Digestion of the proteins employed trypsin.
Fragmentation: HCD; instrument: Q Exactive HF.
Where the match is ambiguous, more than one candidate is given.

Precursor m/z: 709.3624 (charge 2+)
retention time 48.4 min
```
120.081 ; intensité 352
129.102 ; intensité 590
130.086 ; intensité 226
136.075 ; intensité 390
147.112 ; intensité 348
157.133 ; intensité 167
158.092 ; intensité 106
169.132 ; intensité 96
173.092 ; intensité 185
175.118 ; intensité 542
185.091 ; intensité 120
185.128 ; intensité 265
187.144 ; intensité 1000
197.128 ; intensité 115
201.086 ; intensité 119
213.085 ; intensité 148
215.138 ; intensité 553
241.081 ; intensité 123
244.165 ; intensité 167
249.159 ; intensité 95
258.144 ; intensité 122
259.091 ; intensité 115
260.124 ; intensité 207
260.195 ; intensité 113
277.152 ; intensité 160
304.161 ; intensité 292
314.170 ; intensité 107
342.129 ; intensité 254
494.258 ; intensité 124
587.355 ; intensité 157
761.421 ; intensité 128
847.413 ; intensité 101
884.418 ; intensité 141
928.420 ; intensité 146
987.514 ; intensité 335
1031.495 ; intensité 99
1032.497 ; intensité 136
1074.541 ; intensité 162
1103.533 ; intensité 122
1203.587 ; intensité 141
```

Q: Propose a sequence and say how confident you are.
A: TLESPESSPMVLK - 99%

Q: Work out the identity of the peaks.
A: 187.14: a2, 129.10: y1-H2O, 215.14: b2, 147.11: y1, 987.51: y9, 130.09: y1-NH3, 1074.54: y10, 587.36: y5, 928.42: b9, 1203.59: y11, 761.42: y7, 494.26: y9²⁺, 197.13: b2-H2O, 260.20: y2

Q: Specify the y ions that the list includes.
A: y1, y2, y5, y7, y9, y10 and y11.